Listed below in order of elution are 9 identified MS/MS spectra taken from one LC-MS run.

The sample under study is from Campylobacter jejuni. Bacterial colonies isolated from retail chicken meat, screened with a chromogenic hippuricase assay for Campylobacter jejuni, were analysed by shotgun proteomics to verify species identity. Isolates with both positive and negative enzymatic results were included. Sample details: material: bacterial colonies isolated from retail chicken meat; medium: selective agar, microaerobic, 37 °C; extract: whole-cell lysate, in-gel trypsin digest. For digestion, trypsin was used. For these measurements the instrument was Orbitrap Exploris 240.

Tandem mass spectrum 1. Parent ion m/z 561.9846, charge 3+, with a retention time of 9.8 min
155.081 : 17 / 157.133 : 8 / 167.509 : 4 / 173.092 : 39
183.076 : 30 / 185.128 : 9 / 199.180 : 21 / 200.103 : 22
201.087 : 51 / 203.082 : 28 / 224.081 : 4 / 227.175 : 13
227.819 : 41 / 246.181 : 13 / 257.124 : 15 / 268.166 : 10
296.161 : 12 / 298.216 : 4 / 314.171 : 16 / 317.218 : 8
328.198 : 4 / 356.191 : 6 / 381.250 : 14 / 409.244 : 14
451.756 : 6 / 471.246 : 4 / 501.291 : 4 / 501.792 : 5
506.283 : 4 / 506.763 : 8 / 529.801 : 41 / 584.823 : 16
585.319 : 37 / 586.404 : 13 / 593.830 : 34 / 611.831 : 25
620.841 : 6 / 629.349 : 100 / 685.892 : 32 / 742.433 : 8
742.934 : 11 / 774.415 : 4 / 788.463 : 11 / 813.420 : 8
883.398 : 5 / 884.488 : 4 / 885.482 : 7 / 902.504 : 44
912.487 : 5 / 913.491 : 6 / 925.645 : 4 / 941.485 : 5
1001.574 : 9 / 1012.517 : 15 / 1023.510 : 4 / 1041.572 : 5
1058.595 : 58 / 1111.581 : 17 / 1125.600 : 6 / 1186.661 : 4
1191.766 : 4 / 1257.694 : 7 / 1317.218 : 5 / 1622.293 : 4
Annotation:
* 246.181 = y2 +VK
* 317.218 = y3 +A
* 586.404 = y5 +RI
* 788.463 = y7 +SD
* 902.504 = y8 +N
* 451.756 = y8++
* 1001.574 = y9 +V
* 501.291 = y9++
* 1058.595 = y10 +G
* 529.801 = y10++
* 1186.661 = y11 +Q
* 593.830 = y11++
* 1257.694 = y12 +A
* 629.349 = y12++
* 685.892 = y13++ +I
* 742.433 = y14++ +L
* 201.087 = b2 +EA
* 314.171 = b3 +L
* 884.488 = y8-H2O
* 885.482 = y8-NH3
* 1041.572 = y10-NH3
* 584.823 = y11-H2O++
* 585.319 = y11-NH3++
* 620.841 = y12-NH3++
* 183.076 = b2-H2O
* 296.161 = b3-H2O
* 409.244 = b4-H2O
* 173.092 = a2
* 157.133 = internal AL-CO
* 185.128 = internal AL
* 199.180 = internal LI-CO
* 200.103 = internal AQ
* 227.175 = internal LI
* 257.124 = internal AQG
* 356.191 = internal AQGV
* 501.792 = y9++ iso1
* 742.934 = y14++ iso1
Top candidate: EALIAQGVNSDRIAVK (confident)
Formula: C72H126N22O24
Intensity explained: 74%
Bonds covered: 11 of 15
Order not shown by the fragments: E1-A2, S10-D11, R12-I13, V15-K16

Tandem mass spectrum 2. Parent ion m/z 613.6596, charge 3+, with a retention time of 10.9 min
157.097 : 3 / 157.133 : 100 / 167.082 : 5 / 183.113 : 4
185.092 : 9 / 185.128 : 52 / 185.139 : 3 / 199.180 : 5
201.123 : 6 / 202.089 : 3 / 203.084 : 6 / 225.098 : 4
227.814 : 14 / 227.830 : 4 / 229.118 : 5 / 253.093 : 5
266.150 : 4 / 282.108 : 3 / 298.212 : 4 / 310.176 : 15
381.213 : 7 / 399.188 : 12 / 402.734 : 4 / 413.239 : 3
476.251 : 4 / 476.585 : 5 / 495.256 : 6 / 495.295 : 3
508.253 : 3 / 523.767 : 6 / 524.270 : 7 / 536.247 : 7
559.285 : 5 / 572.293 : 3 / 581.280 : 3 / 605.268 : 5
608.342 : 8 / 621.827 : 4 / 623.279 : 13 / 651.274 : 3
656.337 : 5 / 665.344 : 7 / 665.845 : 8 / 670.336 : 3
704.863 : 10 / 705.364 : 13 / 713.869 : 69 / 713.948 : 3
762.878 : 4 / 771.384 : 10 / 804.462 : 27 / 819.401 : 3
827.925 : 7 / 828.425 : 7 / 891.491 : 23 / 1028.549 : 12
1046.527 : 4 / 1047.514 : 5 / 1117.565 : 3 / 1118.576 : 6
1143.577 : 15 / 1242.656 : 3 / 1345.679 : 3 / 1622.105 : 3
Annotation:
* 310.176 = y2 +YK
* 381.213 = y3 +A
* 495.256 = y4 +N
* 608.342 = y5 +L
* 804.462 = y7 +PV
* 402.734 = y7++
* 891.491 = y8 +S
* 1028.549 = y9 +H
* 1143.577 = y10 +D
* 572.293 = y10++
* 1242.656 = y11 +V
* 621.827 = y11++
* 665.344 = y12++ +S
* 713.869 = y13++ +P
* 771.384 = y14++ +D
* 827.925 = y15++ +L
* 185.128 = b2 +AL
* 298.212 = b3 +L
* 413.239 = b4 +D
* 656.337 = y12-H2O++
* 704.863 = y13-H2O++
* 157.133 = a2
* 157.097 = internal PS-CO
* 167.082 = internal PS-H2O
* 185.092 = internal PS
* 201.123 = internal LD-CO
* 225.098 = internal HS
* 229.118 = internal LD
* 253.093 = internal DH
* 399.188 = internal DPSV
* 495.295 = internal PVLNA
* 536.247 = internal PSVDH
* 623.279 = internal PSVDHS
* 665.845 = y12++ iso1
* 705.364 = y13-H2O++ iso1
* 828.425 = y15++ iso1
Top candidate: ALLDPSVDHSPVLNAYK (confident)
Formula: C83H131N21O26
Intensity explained: 80%
Bonds covered: 13 of 16
Order not shown by the fragments: A1-L2, P11-V12, Y16-K17

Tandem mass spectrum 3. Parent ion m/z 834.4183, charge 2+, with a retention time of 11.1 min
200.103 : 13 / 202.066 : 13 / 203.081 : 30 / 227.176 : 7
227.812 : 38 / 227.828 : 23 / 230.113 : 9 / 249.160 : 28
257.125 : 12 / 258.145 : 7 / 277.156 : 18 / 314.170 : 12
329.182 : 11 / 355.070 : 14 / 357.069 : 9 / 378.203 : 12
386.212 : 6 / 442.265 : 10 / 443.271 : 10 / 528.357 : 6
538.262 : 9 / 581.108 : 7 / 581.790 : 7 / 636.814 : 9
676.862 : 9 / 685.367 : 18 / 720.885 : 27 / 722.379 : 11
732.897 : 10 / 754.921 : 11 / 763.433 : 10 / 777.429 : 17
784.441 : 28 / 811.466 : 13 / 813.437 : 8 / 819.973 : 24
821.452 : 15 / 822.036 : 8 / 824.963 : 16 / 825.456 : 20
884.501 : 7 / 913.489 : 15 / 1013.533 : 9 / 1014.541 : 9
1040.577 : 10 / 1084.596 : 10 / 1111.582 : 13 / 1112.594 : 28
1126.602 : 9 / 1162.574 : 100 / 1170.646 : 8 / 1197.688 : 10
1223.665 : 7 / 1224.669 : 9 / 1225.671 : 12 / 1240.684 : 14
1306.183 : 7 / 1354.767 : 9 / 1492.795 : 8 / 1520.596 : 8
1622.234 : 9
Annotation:
* 538.262 = y4
* 722.379 = y6 +AL
* 821.452 = y7 +V
* 1162.574 = y10 +PED
* 581.790 = y10++
* 277.156 = b2 +LY
* 378.203 = b3 +T
* 636.814 = y11-H2O++
* 249.160 = a2
Top candidate: LYTQPEDVALAYER (probable)
Formula: C75H114N18O25
Intensity explained: 24%
Bonds covered: 6 of 13
Protein: Fructose-bisphosphate aldolase (fba, Q0PAS0)
Taxon: Campylobacter jejuni
Order not shown by the fragments: L1-Y2, P5-D7, A9-L10, A11-R14

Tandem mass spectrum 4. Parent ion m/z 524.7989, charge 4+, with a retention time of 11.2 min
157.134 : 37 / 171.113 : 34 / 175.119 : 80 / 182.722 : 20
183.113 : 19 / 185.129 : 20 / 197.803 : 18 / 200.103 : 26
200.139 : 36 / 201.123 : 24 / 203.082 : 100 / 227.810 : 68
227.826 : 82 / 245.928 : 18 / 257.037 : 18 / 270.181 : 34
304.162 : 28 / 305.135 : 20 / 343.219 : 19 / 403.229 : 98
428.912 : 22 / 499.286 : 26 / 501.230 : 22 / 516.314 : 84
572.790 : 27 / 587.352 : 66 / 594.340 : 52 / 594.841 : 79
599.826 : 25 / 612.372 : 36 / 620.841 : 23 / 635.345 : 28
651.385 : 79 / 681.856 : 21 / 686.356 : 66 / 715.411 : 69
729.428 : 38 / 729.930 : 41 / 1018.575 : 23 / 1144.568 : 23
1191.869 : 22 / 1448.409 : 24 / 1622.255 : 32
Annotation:
* 175.119 = y1 +R
* 304.162 = y2 +E
* 403.229 = y3 +V
* 516.314 = y4 +I
* 587.352 = y5 +A
* 715.411 = y7 +GA
* 200.139 = b2 +AK
* 499.286 = y4-NH3
* 183.113 = b2-NH3
* 200.103 = internal GAA
Top candidate: AKINLDLKGDEAIGAAIVER (probable)
Formula: C91H158N26O30
Intensity explained: 31%
Bonds covered: 7 of 19
Protein: Chaperonin GroEL (groL, A0A6C7ULF4)
Taxon: Campylobacter jejuni
Order not shown by the fragments: A1-K2, I3-I13, G14-A15

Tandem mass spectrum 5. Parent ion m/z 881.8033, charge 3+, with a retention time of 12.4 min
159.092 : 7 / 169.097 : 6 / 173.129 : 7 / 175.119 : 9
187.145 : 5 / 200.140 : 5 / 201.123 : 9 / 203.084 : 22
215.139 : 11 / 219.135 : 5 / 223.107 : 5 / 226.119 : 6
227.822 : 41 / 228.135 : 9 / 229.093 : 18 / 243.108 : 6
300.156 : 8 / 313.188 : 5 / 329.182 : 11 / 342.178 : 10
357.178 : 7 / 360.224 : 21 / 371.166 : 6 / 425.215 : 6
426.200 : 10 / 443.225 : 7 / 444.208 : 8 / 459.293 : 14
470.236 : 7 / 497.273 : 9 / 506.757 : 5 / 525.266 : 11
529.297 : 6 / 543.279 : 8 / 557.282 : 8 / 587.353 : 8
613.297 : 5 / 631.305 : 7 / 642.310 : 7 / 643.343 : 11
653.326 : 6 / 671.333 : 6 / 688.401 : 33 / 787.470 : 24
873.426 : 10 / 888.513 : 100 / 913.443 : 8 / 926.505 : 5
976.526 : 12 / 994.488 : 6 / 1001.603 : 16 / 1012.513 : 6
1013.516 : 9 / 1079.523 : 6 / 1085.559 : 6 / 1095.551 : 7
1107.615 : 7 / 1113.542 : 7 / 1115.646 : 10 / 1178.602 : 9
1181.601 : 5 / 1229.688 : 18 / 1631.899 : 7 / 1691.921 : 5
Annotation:
* 360.224 = y3 +NVK
* 459.293 = y4 +V
* 587.353 = y5 +Q
* 688.401 = y6 +T
* 787.470 = y7 +V
* 888.513 = y8 +T
* 1001.603 = y9 +I
* 1115.646 = y10 +N
* 1229.688 = y11 +N
* 1631.899 = y15
* 300.156 = b3 +ADI
* 357.178 = b4 +G
* 444.208 = b5 +S
* 543.279 = b6 +V
* 671.333 = b7 +Q
* 913.443 = b9 +NQ
* 1012.513 = b10 +V
* 426.200 = b5-H2O
* 525.266 = b6-H2O
* 653.326 = b7-H2O
* 994.488 = b10-H2O
* 1095.551 = b11-H2O
* 329.182 = a4
* 643.343 = a7
* 173.129 = internal VT-CO
* 187.145 = internal TI-CO
* 200.140 = internal VQ-CO
* 201.123 = internal VT
* 215.139 = internal TI
* 228.135 = internal VQ
* 229.093 = internal NN
* 243.108 = internal QN
* 313.188 = internal VNV
* 342.178 = internal VQN
* 371.166 = internal QNQ
* 443.225 = internal NQVT
* 470.236 = internal VQNQ
Top candidate: ADIGSVQNQVTSTINNITVTQVNVK (confident)
Formula: C111H191N33O41
Intensity explained: 66%
Bonds covered: 16 of 24
Order not shown by the fragments: A1-I3, N8-Q9, T11-I14, N23-K25

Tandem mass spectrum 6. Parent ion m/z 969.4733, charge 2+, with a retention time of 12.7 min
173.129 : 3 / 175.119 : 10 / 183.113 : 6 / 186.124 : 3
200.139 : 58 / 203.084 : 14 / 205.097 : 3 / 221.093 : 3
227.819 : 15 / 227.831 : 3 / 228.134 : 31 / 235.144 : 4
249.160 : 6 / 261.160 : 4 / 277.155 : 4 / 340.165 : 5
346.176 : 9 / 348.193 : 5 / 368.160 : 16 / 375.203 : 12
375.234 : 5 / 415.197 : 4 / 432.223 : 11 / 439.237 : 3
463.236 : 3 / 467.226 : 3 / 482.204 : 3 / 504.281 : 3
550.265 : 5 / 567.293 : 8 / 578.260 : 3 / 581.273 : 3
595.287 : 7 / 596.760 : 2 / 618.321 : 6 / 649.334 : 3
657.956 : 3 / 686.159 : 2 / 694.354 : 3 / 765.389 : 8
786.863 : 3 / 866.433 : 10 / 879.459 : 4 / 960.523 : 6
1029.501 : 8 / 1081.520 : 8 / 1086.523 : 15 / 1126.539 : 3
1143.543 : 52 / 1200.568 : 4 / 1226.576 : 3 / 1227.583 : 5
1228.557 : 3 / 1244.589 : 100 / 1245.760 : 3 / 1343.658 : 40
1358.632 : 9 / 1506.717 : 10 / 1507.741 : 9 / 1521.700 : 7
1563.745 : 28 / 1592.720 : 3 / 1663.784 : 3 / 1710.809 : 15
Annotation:
* 175.119 = y1 +R
* 375.234 = y3 +TV
* 504.281 = y4 +E
* 618.321 = y5 +N
* 765.389 = y6 +F
* 866.433 = y7 +T
* 1029.501 = y8 +Y
* 1086.523 = y9 +G
* 1143.543 = y10 +G
* 1244.589 = y11 +T
* 1343.658 = y12 +V
* 1506.717 = y13 +Y
* 1563.745 = y14 +G
* 1710.809 = y15 +F
* 228.134 = b2 +NI
* 375.203 = b3 +F
* 432.223 = b4 +G
* 595.287 = b5 +Y
* 694.354 = b6 +V
* 1226.576 = y11-H2O
* 415.197 = b4-NH3
* 578.260 = b5-NH3
* 200.139 = a2
* 567.293 = a5
* 205.097 = internal FG
* 221.093 = internal GY
* 261.160 = internal IF
* 368.160 = internal FGY
* 467.226 = internal FGYV
Top candidate: NIFGYVTGGYTFNETVR (confident)
Formula: C89H128N22O27
Intensity explained: 73%
Bonds covered: 14 of 16
Protein: Major outer membrane protein (porA, P80672)
Taxon: Campylobacter jejuni
Order not shown by the fragments: N1-I2, T15-V16

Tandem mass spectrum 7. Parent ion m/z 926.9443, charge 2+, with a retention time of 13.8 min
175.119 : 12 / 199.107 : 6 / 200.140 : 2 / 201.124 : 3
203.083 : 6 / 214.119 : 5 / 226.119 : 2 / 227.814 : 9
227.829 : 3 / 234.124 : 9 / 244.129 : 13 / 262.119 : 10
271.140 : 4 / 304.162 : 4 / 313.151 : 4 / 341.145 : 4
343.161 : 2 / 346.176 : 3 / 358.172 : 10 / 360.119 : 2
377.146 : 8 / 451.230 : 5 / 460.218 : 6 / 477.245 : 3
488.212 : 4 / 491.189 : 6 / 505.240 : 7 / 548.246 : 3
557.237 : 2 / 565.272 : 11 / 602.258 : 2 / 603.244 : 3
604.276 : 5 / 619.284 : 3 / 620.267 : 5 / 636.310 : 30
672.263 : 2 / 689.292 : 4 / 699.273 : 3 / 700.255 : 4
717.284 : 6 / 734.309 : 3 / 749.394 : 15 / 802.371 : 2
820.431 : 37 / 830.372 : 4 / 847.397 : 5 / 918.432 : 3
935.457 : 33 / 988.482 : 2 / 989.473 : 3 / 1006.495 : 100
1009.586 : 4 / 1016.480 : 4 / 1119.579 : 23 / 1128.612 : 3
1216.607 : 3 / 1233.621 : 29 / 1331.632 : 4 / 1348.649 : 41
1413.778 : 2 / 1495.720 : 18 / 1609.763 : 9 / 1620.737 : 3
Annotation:
* 175.119 = y1 +R
* 304.162 = y2 +E
* 451.230 = y3 +F
* 565.272 = y4 +N
* 636.310 = y5 +A
* 749.394 = y6 +I
* 820.431 = y7 +A
* 935.457 = y8 +D
* 1006.495 = y9 +A
* 1119.579 = y10 +I
* 1233.621 = y11 +N
* 1348.649 = y12 +D
* 1495.720 = y13 +F
* 1609.763 = y14 +N
* 244.129 = b3 +SGV
* 358.172 = b4 +N
* 505.240 = b5 +F
* 620.267 = b6 +D
* 734.309 = b7 +N
* 847.397 = b8 +I
* 918.432 = b9 +A
* 548.246 = y4-NH3
* 619.284 = y5-NH3
* 988.482 = y9-H2O
* 989.473 = y9-NH3
* 1331.632 = y12-NH3
* 226.119 = b3-H2O
* 341.145 = b4-NH3
* 488.212 = b5-NH3
* 602.258 = b6-H2O
* 603.244 = b6-NH3
* 717.284 = b7-NH3
* 830.372 = b8-NH3
* 477.245 = a5
* 214.119 = internal VN
* 234.124 = internal NF-CO
* 262.119 = internal NF
* 271.140 = internal GVN
* 343.161 = internal DNI
* 377.146 = internal NFD
* 491.189 = internal NFDN
Top candidate: SGVNFDNIADAIANFER (confident)
Formula: C80H121N23O28
Intensity explained: 86%
Bonds covered: 14 of 16
Order not shown by the fragments: S1-V3

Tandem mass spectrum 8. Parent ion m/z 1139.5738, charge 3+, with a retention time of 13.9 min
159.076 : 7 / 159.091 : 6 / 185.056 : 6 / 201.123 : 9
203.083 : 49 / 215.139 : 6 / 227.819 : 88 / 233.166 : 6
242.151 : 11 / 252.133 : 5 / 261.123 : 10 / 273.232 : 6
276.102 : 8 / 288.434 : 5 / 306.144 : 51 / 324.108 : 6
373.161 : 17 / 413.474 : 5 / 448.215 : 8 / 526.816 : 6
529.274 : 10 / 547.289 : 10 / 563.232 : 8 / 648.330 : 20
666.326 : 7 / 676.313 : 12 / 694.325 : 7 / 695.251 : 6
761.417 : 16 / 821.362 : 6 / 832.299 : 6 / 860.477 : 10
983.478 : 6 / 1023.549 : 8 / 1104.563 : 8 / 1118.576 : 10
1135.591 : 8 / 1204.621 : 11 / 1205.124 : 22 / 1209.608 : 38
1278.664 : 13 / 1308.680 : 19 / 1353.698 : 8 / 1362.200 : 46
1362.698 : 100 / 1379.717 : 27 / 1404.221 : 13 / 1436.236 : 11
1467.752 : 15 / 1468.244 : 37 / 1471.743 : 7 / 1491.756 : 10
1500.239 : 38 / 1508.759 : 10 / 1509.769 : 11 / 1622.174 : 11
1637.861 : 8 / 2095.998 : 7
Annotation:
* 448.215 = y4
* 648.330 = y6 +SL
* 761.417 = y7 +I
* 860.477 = y8 +V
* 1023.549 = y9 +Y
* 1308.680 = y12 +VGE
* 1379.717 = y13 +A
* 1508.759 = y14 +E
* 1204.621 = y22++
* 1362.200 = y25++ +PAF
* 159.076 = b2 +TG
* 306.144 = b3 +F
* 547.289 = b6 +IGA
* 694.325 = b7 +M[+15.9949]
* 1209.608 = b12
* 1104.563 = b21++
* 1362.698 = y13-NH3
* 1353.698 = y25-NH3++
* 529.274 = b6-H2O
* 676.313 = b7-H2O
* 666.326 = a7
* 201.123 = internal SI
* 242.151 = internal IGA
* 276.102 = internal GAM[+15.9949]
* 1205.124 = y22++ iso1
* 1509.769 = y14 iso1
Top candidate: TGFIGAM[+15.9949]PAFSILNDTQKEAVGEYVISLSRGE (probable)
Formula: C151H238N38O50S
Intensity explained: 53%
Bonds covered: 15 of 31
Order not shown by the fragments: T1-G2, I4-A6, P8-F10, S11-I12, L13-K18, G22-E23, S27-L28, S29-E32

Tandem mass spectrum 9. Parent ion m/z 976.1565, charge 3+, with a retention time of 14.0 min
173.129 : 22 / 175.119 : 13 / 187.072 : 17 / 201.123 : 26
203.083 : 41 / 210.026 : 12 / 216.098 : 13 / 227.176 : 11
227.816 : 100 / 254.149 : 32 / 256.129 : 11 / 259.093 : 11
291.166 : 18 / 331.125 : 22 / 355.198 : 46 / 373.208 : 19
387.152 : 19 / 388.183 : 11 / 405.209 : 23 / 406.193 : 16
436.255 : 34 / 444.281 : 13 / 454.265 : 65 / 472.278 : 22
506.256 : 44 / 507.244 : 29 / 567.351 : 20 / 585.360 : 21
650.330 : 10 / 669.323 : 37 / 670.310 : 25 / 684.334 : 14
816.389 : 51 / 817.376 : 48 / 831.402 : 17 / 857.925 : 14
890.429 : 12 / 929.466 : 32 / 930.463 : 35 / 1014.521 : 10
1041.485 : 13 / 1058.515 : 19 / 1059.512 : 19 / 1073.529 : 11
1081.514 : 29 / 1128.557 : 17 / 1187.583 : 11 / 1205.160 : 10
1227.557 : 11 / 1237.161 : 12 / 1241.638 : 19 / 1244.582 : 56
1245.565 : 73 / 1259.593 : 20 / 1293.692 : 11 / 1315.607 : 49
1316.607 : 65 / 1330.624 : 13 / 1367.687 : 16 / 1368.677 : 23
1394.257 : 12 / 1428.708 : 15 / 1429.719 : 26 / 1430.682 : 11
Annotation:
* 291.166 = y3 +GSK
* 405.209 = y4 +N
* 506.256 = y5 +T
* 669.323 = y6 +Y
* 816.389 = y7 +F
* 929.466 = y8 +I
* 1058.515 = y9 +E
* 1244.582 = y11 +GE
* 1315.607 = y12 +A
* 1428.708 = y13 +L
* 373.208 = b4
* 472.278 = b5 +V
* 585.360 = b6 +I
* 1014.521 = b10
* 1128.557 = b11 +N
* 1241.638 = b12 +L
* 388.183 = y4-NH3
* 1041.485 = y9-NH3
* 1227.557 = y11-NH3
* 254.149 = b3-H2O
* 355.198 = b4-H2O
* 454.265 = b5-H2O
* 567.351 = b6-H2O
* 1367.687 = b14-H2O
* 1368.677 = b14-NH3
* 444.281 = a5
* 173.129 = internal TV-CO
* 187.072 = internal GE
* 201.123 = internal TV
* 216.098 = internal TN
* 227.176 = internal LL
* 259.093 = internal EE
* 387.152 = internal AGEE
* 930.463 = y8 iso1
* 1059.512 = y9 iso1
* 1316.607 = y12 iso1
Top candidate: ATVTVIEDQGNLGSLLAGEEIFYTNGSK (confident)
Formula: C128H204N32O46
Intensity explained: 59%
Bonds covered: 16 of 27
Protein: Major outer membrane protein (cmp, J9PEU1)
Taxon: Campylobacter jejuni
Order not shown by the fragments: A1-T4, E7-G10, G13-L15, G18-E19, G26-K28